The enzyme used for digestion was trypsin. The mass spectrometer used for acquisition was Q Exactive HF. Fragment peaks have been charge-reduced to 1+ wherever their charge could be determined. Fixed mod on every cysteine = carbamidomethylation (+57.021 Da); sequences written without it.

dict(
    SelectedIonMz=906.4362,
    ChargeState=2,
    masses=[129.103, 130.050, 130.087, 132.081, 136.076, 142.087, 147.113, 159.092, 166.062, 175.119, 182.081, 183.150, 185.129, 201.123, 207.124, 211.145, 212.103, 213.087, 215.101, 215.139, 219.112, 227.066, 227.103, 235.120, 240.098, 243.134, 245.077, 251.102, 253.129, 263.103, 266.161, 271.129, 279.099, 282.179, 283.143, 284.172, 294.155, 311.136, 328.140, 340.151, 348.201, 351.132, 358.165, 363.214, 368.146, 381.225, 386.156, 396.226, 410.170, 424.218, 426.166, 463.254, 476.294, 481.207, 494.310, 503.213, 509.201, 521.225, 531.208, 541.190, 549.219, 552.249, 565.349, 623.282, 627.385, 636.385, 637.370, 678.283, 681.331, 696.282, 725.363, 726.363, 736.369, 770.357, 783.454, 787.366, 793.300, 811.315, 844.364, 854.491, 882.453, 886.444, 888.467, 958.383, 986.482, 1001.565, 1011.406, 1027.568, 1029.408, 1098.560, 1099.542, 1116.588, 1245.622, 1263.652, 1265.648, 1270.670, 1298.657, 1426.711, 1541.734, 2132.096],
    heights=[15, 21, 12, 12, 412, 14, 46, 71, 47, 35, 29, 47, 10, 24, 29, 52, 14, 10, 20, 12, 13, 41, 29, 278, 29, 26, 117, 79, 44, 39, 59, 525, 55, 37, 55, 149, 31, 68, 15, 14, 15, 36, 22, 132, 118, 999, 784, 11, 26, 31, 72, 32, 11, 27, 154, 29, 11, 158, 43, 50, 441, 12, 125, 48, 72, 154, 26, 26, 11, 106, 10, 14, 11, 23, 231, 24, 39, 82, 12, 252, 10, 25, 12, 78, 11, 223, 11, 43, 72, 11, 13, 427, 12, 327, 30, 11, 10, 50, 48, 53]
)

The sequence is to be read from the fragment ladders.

The precursor ion at m/z 906.4362 carries charge 2+, so its neutral mass is 1810.858 Da.

y series read C-terminus first; origin at water plus a proton (19.018):
y1 147.113: +128.095 = K
y2 284.172: +137.059 = H
y3 381.225: +97.053 = P
y4 494.310: +113.085 = L/I
y5 565.349: +71.039 = A
y6 636.385: +71.036 = A
y7 783.454: +147.069 = F
y8 854.491: +71.037 = A
y9 1001.565: +147.074 = F
y10 1116.588: +115.023 = D
y11 1263.652: +147.064 = F
y12 1426.711: +163.059 = Y
y13 1541.734: +115.023 = D
Gap between the last y ion and the whole peptide (MH+): 270.13 = perhaps N + R (order unknown)

b ladder, starting at 1.007 for a proton, read from the N-terminus:
b1 142.087: +141.080 = L/I with the terminal +27.99
b2 271.129: +129.042 = E
b3 386.156: +115.027 = D
b4 549.219: +163.063 = Y
b5 696.282: +147.063 = F
b6 811.315: +115.033 = D
b7 958.383: +147.068 = F
b8 1029.408: +71.025 = A

The match is the peptide [Formyl]-IEDYFDFAFAALPHK. Its calculated mass is 1810.857 Da. Telling L from I takes more than these masses.

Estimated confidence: 85%
Identified fragments: y1 (147.113), y2 (284.172), y3 (381.225), y4 (494.310), y5 (565.349), y6 (636.385), y7 (783.454), y8 (854.491), y9 (1001.565), y10 (1116.588), y11 (1263.652), y12 (1426.711), y13 (1541.734), b1 (142.087), b2 (271.129), b3 (386.156), b4 (549.219), b5 (696.282), b6 (811.315), b7 (958.383), b8 (1029.408), y1-H2O (129.103), y1-NH3 (130.087), y2-H2O (266.161), y3-H2O (363.214), y10-H2O (1098.560), b3-H2O (368.146), b4-H2O (531.208), b5-H2O (678.283), b6-H2O (793.300), b8-H2O (1011.406), a2 (243.134), a3 (358.165), a4 (521.225), internal LP-CO (183.150), internal AL (185.129), internal PH-CO (207.124), internal LP (211.145), internal FA (219.112), internal ED-H2O (227.066), internal PH (235.120), internal ED (245.077), internal DY-CO (251.102), internal FD (263.103), internal DY (279.099), internal ALP (282.179), internal LPH (348.201), internal FDF (410.170), internal DYF (426.166), internal FDFA (481.207), internal DYFD (541.190), imm. Y (136.076)